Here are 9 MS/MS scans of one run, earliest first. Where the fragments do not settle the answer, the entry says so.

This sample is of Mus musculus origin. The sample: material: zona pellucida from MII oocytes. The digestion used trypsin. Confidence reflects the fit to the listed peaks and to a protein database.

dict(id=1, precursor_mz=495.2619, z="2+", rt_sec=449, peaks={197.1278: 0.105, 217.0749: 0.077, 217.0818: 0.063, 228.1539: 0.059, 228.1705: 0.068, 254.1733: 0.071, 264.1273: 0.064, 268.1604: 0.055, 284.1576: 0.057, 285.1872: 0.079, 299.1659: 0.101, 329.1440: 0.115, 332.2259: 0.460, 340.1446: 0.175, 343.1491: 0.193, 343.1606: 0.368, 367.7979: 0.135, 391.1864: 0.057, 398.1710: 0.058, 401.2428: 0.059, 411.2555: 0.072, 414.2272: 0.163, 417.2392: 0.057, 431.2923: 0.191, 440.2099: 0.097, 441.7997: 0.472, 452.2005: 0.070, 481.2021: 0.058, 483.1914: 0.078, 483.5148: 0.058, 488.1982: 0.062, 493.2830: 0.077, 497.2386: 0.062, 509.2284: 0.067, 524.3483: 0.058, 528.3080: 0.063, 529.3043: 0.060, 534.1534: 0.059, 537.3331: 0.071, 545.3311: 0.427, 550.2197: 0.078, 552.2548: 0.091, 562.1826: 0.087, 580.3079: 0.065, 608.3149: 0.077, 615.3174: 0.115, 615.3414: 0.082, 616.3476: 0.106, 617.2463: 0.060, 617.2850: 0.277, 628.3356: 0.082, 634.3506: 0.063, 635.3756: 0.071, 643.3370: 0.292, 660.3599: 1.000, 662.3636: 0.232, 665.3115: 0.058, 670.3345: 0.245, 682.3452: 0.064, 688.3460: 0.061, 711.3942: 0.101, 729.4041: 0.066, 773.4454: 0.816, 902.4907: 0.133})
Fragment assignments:
332.2259 → y2 +K[+57.0215]K
431.2923 → y3 +V
545.3311 → y4 +N
660.3599 → y5 +D
773.4454 → y6 +I
902.4907 → y7 +E
217.0818 → b2 +SE
528.3080 → y4-NH3
643.3370 → y5-NH3
329.1440 → internal-DNV
343.1606 → internal-IDN
Top hit: SEIDNVK[+57.0215]K (65%); else SEIDNVKK[+57.0215] (10%)
The site of the modification is ambiguous.

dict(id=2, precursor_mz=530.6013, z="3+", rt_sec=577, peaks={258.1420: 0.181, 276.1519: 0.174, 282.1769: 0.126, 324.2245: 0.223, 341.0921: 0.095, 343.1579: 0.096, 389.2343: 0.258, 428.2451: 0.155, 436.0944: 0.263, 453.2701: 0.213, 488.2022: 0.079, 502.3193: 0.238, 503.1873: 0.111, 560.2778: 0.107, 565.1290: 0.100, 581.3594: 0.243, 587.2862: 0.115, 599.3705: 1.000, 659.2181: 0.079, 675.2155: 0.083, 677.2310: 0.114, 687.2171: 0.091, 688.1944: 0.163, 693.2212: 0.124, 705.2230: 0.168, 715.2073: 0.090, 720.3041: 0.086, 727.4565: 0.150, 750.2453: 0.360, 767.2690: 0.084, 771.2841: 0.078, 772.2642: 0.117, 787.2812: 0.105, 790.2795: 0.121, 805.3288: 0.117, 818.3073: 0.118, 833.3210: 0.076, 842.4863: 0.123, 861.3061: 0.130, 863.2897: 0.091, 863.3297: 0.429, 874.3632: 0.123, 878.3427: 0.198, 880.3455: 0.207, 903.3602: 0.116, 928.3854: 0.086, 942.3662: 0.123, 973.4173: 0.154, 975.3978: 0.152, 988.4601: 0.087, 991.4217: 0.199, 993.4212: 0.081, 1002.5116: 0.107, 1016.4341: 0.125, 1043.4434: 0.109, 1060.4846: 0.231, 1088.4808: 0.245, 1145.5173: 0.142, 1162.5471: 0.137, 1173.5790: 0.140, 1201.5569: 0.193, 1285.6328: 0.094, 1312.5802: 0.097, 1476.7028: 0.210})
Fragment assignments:
276.1519 → y2 +EK
389.2343 → y3 +L
502.3193 → y4 +L
599.3705 → y5 +P
727.4565 → y6 +K
842.4863 → y7 +D
1002.5116 → y8 +C[+57.0215]
1162.5471 → y9 +C[+57.0215]
428.2451 → b3 +[+57.0215]-LKE
863.3297 → b6 +C[+57.0215]C[+57.0215]D
991.4217 → b7 +K
1088.4808 → b8 +P
1201.5569 → b9 +L
258.1420 → y2-H2O
581.3594 → y5-H2O
1145.5173 → y9-NH3
282.1769 → b2-NH3
973.4173 → b7-H2O
1060.4846 → a8
324.2245 → internal-PLL
565.1290 → internal-EC[+57.0215]C[+57.0215]D
Top hit: [+57.0215]-LKEC[+57.0215]C[+57.0215]DKPLLEK (65%); else LK[+57.0215]EC[+57.0215]C[+57.0215]DKPLLEK (10%)
The site of the modification is ambiguous.

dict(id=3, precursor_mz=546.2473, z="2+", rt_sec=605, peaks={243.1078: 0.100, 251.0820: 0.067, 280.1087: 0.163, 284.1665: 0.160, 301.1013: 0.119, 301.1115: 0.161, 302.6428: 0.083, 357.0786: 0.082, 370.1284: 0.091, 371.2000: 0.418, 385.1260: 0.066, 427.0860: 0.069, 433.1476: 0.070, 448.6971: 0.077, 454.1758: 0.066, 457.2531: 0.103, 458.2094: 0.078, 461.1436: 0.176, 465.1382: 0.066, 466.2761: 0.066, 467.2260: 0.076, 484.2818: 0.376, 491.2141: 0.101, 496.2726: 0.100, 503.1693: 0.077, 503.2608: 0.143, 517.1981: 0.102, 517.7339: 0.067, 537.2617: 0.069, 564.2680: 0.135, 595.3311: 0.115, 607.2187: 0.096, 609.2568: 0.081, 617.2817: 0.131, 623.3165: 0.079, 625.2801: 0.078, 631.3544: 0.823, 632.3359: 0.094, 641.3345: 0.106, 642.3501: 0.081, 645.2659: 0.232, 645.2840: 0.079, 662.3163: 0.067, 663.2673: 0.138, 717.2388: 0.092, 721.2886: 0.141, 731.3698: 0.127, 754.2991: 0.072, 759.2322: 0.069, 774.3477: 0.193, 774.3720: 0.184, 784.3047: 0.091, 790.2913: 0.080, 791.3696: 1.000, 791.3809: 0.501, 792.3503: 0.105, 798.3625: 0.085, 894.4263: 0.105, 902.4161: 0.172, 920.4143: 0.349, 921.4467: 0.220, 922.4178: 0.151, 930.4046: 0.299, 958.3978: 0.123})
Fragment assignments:
284.1665 → y2 +HK
371.2000 → y3 +S
484.2818 → y4 +L
631.3544 → y5 +F
791.3809 → y6 +C[+57.0215]
920.4143 → y7 +E
301.1115 → b2 +[+57.0215]-NE
461.1436 → b3 +C[+57.0215]
721.2886 → b5 +FL
466.2761 → y4-H2O
774.3477 → y6-NH3
902.4161 → y7-H2O
433.1476 → a3
Top hit: [+57.0215]-NEC[+57.0215]FLSHK (90%)
Chemical formula: C46H70N14O15S

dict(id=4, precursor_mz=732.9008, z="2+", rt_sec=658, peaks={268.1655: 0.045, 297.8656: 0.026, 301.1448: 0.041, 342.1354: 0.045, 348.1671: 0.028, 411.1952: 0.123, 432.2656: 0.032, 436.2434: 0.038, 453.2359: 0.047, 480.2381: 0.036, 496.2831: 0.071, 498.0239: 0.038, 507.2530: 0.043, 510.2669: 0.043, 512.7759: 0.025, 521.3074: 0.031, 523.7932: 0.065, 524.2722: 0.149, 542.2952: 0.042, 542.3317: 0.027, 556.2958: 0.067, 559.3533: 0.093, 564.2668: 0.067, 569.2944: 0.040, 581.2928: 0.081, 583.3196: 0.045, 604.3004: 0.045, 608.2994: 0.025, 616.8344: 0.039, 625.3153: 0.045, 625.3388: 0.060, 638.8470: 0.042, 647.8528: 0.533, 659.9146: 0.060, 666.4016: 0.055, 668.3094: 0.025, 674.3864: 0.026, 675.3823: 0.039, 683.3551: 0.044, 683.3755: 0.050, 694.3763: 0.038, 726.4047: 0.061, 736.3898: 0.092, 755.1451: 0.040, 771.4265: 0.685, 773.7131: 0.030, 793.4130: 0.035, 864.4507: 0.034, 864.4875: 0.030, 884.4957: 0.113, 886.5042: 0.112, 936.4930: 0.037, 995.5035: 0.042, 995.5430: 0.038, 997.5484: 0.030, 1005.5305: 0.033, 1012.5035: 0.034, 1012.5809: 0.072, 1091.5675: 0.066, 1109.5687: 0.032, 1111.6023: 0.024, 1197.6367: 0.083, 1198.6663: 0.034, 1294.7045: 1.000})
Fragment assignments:
559.3533 → y4
674.3864 → y5 +D
771.4265 → y6 +P
884.4957 → y7 +I
1012.5809 → y8 +Q
1197.6367 → y10 +AN
1294.7045 → y11 +P
647.8528 → y11 2+
683.3755 → y12 2+ +A
268.1655 → b3 +VAP
453.2359 → b5 +AN
581.2928 → b6 +Q
694.3763 → b7 +I
1091.5675 → b10 +PDK[+57.0215]
542.3317 → y4-NH3
995.5430 → y8-NH3
1109.5687 → y9-NH3
638.8470 → y11-H2O 2+
564.2668 → b6-NH3
411.1952 → internal-PANQ
Top hit: VAPANQIPDK[+57.0215]LNK (70%)

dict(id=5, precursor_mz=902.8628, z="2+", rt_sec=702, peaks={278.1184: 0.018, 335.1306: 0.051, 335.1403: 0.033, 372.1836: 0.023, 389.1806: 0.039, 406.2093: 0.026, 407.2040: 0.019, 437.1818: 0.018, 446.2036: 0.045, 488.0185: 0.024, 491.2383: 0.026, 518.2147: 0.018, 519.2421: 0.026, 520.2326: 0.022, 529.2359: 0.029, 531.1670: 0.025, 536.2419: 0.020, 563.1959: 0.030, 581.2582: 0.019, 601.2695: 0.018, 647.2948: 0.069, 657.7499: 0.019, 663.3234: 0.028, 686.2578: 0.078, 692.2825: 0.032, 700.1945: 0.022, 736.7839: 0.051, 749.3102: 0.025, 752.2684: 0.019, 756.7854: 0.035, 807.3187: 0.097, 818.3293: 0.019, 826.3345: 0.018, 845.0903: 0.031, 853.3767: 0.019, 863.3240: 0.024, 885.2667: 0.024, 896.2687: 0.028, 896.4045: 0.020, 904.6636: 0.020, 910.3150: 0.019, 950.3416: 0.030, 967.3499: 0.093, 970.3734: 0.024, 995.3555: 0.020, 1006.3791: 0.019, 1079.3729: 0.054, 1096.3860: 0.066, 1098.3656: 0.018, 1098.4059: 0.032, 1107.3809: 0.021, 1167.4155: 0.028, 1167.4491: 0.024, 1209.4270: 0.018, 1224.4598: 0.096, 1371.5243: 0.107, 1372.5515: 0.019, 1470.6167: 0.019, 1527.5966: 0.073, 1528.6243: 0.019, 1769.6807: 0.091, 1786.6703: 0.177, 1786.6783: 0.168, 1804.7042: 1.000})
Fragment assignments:
519.2421 → y4
647.2948 → y5 +Q
807.3187 → y6 +C[+57.0215]
967.3499 → y7 +C[+57.0215]
1096.3860 → y8 +E
1224.4598 → y9 +Q
1371.5243 → y10 +F
686.2578 → y10 2+
1470.6167 → y11 +V
1527.5966 → y12 +G
278.1184 → b2 +YN
335.1306 → b3 +G
581.2582 → b5 +VF
950.3416 → y7-NH3
1079.3729 → y8-NH3
1804.7042 → precursor
Top hit: YNGVFQEC[+57.0215]C[+57.0215]QAE[+57.0215]DK (40%); else YNGVFQEC[+57.0215]C[+57.0215]QAED[+57.0215]K (30%)
The site of the modification is ambiguous.

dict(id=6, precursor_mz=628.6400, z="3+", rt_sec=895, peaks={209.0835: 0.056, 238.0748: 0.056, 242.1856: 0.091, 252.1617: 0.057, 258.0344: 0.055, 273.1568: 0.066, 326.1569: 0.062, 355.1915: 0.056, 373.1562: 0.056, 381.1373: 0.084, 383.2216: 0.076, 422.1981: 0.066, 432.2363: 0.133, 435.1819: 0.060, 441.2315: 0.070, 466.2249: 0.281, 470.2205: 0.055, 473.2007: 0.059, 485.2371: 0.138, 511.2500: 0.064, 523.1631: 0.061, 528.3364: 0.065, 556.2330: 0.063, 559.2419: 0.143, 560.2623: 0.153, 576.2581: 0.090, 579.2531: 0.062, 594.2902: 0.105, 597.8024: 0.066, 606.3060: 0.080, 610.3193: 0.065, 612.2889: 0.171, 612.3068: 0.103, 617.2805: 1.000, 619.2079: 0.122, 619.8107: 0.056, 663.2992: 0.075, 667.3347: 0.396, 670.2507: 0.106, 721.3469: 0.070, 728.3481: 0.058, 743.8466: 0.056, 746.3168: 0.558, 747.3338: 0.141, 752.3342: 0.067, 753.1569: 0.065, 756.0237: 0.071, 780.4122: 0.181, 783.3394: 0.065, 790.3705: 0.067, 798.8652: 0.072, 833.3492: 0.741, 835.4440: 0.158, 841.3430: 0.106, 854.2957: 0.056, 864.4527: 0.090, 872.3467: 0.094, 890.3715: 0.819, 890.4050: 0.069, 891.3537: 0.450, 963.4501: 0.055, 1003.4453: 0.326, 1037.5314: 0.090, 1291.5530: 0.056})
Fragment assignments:
560.2623 → y4
617.2805 → y5 +G
746.3168 → y6 +E
833.3492 → y7 +S
890.3715 → y8 +G
1003.4453 → y9 +L
743.8466 → y14 2+
667.3347 → b6
780.4122 → b7 +L
872.3467 → y8-H2O
798.8652 → y15-H2O 2+
864.4527 → b8-NH3
242.1856 → a2
Top hit: [+57.0215]-LVQPGDLTLGSEGC[+57.0215]QPR (65%)

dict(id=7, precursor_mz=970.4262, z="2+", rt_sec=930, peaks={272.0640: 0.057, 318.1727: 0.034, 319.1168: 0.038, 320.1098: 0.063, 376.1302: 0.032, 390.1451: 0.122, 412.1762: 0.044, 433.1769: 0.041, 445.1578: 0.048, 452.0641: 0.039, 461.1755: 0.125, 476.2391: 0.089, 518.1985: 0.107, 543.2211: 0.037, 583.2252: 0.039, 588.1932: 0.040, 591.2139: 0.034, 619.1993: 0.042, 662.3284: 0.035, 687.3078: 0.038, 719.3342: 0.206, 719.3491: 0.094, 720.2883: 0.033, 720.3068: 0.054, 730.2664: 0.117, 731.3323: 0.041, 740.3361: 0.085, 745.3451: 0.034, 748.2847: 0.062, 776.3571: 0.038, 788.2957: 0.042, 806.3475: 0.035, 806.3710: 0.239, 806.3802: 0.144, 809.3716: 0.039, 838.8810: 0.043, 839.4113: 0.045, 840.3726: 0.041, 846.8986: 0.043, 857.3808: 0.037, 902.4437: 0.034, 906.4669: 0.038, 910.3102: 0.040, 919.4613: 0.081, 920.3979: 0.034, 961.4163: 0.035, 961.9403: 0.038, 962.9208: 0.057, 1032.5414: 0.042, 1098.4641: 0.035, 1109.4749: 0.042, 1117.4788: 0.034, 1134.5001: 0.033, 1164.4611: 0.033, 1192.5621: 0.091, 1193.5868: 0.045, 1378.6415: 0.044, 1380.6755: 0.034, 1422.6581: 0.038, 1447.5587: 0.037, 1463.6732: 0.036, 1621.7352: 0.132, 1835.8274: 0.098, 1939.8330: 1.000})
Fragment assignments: nothing assigned
Top hit: no reliable match

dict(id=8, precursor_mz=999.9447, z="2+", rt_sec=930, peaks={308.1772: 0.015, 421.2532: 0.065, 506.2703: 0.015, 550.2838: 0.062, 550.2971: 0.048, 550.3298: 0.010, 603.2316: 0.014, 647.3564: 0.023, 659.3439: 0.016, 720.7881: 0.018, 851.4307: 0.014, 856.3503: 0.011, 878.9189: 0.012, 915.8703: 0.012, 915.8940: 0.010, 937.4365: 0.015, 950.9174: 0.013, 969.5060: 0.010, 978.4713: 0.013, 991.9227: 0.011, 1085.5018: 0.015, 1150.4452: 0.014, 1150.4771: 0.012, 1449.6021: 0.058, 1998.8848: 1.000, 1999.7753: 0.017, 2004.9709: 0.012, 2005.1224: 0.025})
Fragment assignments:
856.3503 → y7
1449.6021 → y12
308.1772 → b2 +[+57.0215]-LH
421.2532 → b3 +L
550.2971 → b4 +E
647.3564 → b5 +P
851.4307 → b7 +GF
1998.8848 → precursor
Top hit: [+57.0215]-LHLEPGFEYSYDC[+57.0215]GVR (20%); else LH[+57.0215]LEPGFEYSYDC[+57.0215]GVR (15%)
The site of the modification is ambiguous.

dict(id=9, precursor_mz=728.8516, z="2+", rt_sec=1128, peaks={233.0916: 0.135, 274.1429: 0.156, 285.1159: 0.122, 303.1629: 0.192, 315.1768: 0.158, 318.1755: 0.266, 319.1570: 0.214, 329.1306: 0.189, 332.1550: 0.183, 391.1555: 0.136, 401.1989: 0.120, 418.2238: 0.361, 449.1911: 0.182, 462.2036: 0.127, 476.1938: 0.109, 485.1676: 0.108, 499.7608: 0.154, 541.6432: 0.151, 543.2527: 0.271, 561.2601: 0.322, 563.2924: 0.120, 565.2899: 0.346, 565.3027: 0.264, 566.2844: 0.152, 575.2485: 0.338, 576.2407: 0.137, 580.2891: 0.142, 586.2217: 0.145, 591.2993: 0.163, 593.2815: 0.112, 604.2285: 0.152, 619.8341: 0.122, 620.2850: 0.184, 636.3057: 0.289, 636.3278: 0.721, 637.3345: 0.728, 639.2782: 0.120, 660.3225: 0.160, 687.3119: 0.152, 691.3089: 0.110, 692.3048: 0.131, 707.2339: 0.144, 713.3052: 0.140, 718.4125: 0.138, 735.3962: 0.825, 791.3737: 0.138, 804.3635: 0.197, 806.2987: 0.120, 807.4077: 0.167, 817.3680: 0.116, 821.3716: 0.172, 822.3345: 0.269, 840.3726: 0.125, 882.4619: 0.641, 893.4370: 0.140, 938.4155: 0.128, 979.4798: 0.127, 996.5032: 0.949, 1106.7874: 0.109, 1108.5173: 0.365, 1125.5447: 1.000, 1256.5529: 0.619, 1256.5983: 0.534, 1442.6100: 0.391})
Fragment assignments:
319.1570 → y2 +D[+57.0215]K
418.2238 → y3 +V
565.2899 → y4 +F
636.3278 → y5 +A
735.3962 → y6 +V
882.4619 → y7 +F
996.5032 → y8 +N
1125.5447 → y9 +E
1256.5983 → y10 +M
332.1550 → b3 +TVM
575.2485 → b5 +EN
821.3716 → b7 +FV
401.1989 → y3-NH3
979.4798 → y8-NH3
1108.5173 → y9-NH3
620.2850 → y10-NH3 2+
318.1755 → internal-FVA
391.1555 → internal-ENF
Top hit: TVMENFVAFVD[+57.0215]K (70%); else TVMENFVAFVDK[+57.0215] (5%)
The site of the modification is ambiguous.